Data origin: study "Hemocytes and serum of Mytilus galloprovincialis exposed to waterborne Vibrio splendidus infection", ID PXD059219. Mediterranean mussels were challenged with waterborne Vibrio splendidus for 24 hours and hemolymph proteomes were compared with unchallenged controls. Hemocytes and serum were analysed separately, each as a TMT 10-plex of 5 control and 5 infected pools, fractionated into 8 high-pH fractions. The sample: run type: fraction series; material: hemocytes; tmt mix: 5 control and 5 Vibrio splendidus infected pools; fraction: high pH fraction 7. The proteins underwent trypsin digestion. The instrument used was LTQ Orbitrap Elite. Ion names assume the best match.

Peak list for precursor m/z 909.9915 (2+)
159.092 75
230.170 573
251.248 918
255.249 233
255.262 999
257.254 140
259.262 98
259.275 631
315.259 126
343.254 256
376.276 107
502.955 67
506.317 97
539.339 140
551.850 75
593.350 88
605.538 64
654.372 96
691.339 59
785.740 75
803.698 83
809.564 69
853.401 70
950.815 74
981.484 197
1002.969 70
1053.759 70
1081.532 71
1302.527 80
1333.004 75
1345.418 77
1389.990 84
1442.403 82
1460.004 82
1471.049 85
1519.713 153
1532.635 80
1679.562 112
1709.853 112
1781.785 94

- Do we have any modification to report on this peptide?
  Yes. The peptide carries the following: a TMT 6/10/11-plex tag on the N-terminus and a TMT 6/10/11-plex tag on K11.

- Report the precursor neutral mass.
  1817.968 Da = 2 × (m/z − 1.00728).

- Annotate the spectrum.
  y1 +K(tmt) = 376.276, y2 +Y = 539.339, y3 +D = 654.372, b1 +(tmt)-L = 343.254, b2 +Y = 506.317, b3 +S = 593.350, b6 +WSD = 981.484, a1 = 315.259, immonium W = 159.092, whole tag = 230.170

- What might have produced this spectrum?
  (tmt)-LYSWSDALDYK(tmt)
Confidence in the match: confident

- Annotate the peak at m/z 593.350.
  m/z 593.350 = b3; the first 3 residues (LYS), charge 1+.

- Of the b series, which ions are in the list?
  b1, b2, b3 and b6.

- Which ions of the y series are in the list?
  y1, y2 and y3.

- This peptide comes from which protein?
  Uncharacterized protein (MGAL_10B068679, A0A8B6CG35), residues 127 to 137 (not unique: other genes encoding it, 1).